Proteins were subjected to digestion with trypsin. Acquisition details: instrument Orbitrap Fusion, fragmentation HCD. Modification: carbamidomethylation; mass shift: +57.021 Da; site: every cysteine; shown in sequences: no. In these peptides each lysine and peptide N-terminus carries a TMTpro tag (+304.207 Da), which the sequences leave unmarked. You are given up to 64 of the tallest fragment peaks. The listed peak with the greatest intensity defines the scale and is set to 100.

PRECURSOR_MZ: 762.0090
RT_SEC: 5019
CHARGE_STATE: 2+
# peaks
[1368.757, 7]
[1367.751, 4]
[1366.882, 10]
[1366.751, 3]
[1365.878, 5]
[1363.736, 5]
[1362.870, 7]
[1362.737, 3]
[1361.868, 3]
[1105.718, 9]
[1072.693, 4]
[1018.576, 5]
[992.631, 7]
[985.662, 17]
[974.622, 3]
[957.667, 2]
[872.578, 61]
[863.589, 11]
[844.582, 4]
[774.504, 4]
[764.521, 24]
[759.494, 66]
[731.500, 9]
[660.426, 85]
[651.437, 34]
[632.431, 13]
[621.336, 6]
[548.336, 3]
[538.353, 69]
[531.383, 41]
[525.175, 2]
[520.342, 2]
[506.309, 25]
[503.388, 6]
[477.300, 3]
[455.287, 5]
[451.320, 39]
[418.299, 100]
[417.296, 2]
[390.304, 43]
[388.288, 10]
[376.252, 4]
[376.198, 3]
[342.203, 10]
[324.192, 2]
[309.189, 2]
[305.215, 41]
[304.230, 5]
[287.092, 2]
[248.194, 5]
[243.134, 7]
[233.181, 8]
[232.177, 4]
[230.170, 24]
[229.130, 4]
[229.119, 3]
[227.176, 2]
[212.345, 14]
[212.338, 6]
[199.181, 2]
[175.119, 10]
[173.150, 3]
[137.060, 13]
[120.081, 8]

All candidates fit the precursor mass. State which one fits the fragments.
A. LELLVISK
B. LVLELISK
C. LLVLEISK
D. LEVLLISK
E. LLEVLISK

E
How many b and y ions does each candidate match? 10 for A, 10 for B, 10 for C, 10 for D and 14 for E.

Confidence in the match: 99%
Ions assigned: b1 (418.299); b3 (660.426); y2 (538.353); b4 (759.494); b5 (872.578); a1 (390.304); intact tag (305.215); b2 (531.383); y1 (451.320); y3 (651.437); y4 (764.521); b6 (985.662); a3 (632.431); y5 (863.589); int LEV (342.203); a4 (731.500); y7 (1105.718); int LE (243.134); y6 (992.631); a2 (503.388); int LEVL (455.287); a5 (844.582); b7 (1072.693); int EV (229.119); y6-H2O (974.622); y2-H2O (520.342); int LEV-H2O (324.192); a6 (957.667); int LI (227.176); int LI-CO (199.181)